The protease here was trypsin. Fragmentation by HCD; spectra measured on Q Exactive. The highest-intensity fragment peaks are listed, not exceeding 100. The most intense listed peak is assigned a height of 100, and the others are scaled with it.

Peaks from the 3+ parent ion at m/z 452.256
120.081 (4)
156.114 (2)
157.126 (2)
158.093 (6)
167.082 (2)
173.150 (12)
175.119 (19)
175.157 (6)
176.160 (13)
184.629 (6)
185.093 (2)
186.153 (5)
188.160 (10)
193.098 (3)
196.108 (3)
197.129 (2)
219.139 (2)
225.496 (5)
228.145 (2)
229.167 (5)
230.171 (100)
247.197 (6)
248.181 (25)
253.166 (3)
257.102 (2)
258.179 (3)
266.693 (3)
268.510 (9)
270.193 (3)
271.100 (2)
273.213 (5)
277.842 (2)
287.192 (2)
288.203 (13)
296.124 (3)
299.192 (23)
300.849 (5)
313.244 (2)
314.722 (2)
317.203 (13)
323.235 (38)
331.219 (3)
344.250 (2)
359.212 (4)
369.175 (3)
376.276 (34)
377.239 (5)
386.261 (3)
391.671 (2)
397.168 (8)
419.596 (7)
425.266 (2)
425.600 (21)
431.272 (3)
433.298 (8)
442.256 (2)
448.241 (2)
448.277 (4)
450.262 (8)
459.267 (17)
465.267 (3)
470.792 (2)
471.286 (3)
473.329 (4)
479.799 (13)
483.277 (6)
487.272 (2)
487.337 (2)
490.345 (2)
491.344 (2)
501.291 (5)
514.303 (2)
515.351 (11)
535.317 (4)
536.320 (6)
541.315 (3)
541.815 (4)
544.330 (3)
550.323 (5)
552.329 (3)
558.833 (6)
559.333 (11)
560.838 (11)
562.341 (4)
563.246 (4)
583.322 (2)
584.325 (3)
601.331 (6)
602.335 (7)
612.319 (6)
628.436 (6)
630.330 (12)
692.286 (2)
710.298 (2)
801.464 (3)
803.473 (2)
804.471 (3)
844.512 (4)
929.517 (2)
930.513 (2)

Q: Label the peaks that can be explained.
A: [(175.119, "y1"), (266.693, "y2²⁺"), (323.235, "y3²⁺"), (431.272, "y5²⁺"), (479.799, "y6²⁺"), (397.168, "b1"), (710.298, "b4"), (158.093, "y1-NH3"), (515.351, "y2-NH3"), (258.179, "y2-NH3²⁺"), (628.436, "y3-NH3"), (314.722, "y3-NH3²⁺"), (844.512, "y5-NH3"), (470.792, "y6-H2O²⁺"), (471.286, "y6-NH3²⁺"), (483.277, "b3-H3PO4"), (563.246, "b3-H2O"), (612.319, "b4-H3PO4"), (692.286, "b4-H2O"), (369.175, "a1"), (419.596, "prec-H3PO4³⁺"), (230.171, "tag ion")]

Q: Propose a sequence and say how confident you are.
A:
1. [+229.1629]-S[+79.9663]PSEIK[+229.1629]R: confident, 99%